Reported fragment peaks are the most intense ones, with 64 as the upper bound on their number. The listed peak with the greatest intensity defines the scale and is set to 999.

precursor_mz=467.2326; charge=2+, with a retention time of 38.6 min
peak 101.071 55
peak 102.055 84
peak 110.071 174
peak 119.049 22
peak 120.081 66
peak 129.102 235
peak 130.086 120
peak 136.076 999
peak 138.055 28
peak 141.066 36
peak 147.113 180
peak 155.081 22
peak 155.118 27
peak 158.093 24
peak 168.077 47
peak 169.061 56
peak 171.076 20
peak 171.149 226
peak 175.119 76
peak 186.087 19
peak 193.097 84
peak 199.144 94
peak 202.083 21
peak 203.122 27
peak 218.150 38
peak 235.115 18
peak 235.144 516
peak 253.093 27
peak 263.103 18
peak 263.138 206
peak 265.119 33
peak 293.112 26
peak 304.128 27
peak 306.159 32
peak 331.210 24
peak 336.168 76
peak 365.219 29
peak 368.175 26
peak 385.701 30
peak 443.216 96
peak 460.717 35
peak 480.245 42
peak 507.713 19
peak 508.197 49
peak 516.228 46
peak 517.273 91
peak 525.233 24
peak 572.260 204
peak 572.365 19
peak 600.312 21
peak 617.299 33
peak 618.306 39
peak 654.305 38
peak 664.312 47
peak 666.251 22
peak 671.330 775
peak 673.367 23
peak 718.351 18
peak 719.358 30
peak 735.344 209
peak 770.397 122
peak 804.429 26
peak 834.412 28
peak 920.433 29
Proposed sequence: YVVEHMR
Conf.: 99%
Calculated monoisotopic mass: 932.4538 Da; Precursor mass error: -3.4 ppm; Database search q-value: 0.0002; Measured neutral mass: 932.451 Da; Order not shown by the fragments: none
Ions assigned: y1 at 175.119, y2 at 306.159, y3 at 443.216, y4 at 572.260, y5 at 671.330, y5++ at 336.168, y6 at 770.397, y6++ at 385.701, b2 at 263.138, y1-NH3 at 158.093, y5-NH3 at 654.305, a2 at 235.144, imm(E) at 102.055, imm(H) at 110.071, imm(Y) at 136.076
Probably co-isolated: VVAM[+15.9949]GEGVR, charge 2, m/z 467.24; its peaks: b2 at 199.144, y3 at 331.210, y5 at 517.273, y6 at 664.312, y7 at 735.344, y8 at 834.412

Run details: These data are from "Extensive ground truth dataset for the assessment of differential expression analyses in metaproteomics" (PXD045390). The proteins were cleaved with trypsin. Fragmentation was carried out by HCD, with Orbitrap Exploris 480 as the instrument.